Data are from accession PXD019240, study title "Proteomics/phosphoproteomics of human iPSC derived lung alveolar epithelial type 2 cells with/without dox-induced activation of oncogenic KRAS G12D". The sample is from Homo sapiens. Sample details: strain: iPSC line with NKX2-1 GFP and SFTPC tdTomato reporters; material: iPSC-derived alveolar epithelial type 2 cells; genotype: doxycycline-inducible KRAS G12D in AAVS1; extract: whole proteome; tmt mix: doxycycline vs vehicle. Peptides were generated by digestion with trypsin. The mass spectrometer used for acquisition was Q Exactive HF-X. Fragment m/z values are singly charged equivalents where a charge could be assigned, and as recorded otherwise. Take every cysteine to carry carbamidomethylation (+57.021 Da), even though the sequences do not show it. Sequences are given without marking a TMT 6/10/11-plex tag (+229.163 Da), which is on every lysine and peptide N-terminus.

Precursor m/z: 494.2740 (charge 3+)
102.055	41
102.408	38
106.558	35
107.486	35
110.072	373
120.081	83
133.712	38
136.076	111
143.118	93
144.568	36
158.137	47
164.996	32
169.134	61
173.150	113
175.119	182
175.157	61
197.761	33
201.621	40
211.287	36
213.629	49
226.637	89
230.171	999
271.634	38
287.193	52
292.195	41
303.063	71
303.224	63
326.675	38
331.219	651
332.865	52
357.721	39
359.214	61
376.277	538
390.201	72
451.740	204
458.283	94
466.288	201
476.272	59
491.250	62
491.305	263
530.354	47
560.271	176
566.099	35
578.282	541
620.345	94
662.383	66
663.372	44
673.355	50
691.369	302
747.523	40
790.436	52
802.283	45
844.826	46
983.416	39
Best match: CTSIVAEDK
Match probability: 0.99
Also possible: none found
Backbone bonds with an ion: 8 of 8
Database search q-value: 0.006
Neutral mass: 1479.800 Da
Cleavage: one end was not made by the enzyme
Fragment annotation: 102.06 (Imm-E), 230.17 (tag ion), 376.28 (y1), 390.20 (b1), 491.25 (b2), 491.31 (y2), 560.27 (b3-H2O), 578.28 (b3), 620.35 (y3), 663.37 (a4), 673.36 (b4-H2O), 691.37 (b4), 790.44 (b5)